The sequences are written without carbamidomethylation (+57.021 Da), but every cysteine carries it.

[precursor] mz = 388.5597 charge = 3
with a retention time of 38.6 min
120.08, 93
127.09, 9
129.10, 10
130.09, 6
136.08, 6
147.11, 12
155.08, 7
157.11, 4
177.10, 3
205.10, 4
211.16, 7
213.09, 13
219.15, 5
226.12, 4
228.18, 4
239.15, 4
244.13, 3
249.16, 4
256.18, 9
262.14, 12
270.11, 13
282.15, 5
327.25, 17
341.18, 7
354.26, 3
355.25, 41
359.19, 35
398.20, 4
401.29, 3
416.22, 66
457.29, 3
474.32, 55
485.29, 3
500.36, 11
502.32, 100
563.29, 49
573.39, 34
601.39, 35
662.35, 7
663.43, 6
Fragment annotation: 147.11 = y1 +K, 262.14 = y2 +D, 359.19 = y3 +P, 416.22 = y4 +G, 563.29 = y5 +F, 282.15 = y5++, 662.35 = y6 +V, 256.18 = b2 +RV, 355.25 = b3 +V, 502.32 = b4 +F, 601.39 = b5 +V, 129.10 = y1-H2O, 130.09 = y1-NH3, 244.13 = y2-H2O, 341.18 = y3-H2O, 398.20 = y4-H2O, 239.15 = b2-NH3, 485.29 = b4-NH3, 228.18 = a2, 327.25 = a3, 474.32 = a4, 573.39 = a5, 127.09 = internal GP-CO, 155.08 = internal GP, 177.10 = internal FG-CO, 205.10 = internal FG, 213.09 = internal PD, 270.11 = internal GPD, 120.08 = imm F
Proposed peptide: RVVFVFGPDK, 0.99
Modifications: none; Chemical formula: C56H86N14O13; Theoretical neutral mass: 1162.6499 Da; Share of listed intensity explained: 92%; Bonds covered: 8 of 9; Protein match: Peroxiredoxin-6 (PRDX6, P30041); Order not shown by the fragments: R1-V2

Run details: Organism(s): Homo sapiens. The spectra were recorded with HCD fragmentation.